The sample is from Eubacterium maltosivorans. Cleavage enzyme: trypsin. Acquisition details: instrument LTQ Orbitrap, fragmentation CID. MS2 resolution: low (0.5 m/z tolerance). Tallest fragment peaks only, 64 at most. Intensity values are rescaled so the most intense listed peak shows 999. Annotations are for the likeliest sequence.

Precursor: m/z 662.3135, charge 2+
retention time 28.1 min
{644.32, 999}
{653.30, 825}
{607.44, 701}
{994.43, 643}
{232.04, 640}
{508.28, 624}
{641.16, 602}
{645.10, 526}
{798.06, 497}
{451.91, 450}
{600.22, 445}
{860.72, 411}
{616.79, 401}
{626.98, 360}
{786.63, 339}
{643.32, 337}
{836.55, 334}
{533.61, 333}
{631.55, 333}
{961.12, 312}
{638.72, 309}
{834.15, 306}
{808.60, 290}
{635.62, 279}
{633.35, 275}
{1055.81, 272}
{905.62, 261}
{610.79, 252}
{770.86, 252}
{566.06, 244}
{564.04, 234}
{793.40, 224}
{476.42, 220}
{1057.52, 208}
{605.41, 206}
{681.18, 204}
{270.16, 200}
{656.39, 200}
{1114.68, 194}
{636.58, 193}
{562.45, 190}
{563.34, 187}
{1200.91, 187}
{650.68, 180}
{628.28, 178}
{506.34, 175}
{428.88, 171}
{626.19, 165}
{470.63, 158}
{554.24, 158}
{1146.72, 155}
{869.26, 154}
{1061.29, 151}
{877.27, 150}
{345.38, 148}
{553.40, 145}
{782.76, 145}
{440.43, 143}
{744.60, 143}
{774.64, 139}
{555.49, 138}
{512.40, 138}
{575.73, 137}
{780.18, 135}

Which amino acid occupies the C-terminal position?
Arginine (R)

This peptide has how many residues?
The peptide is 12 residues long.

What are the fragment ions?
y2+ = 232.04 | y3+ = 345.38 | y4+ = 508.28 | y5+ = 607.44 | y7+ = 836.55 | y9+ = 994.43 | y10++ = 562.45 | precursor-H2O++ = 653.30

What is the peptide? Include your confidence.
EAEGTNDVYIGR
Confidence in the match: 99%

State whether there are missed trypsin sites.
No site was missed.

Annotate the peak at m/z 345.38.
The signal at m/z 345.38 is annotated y3+: the last 3 residues (IGR), charge 1+.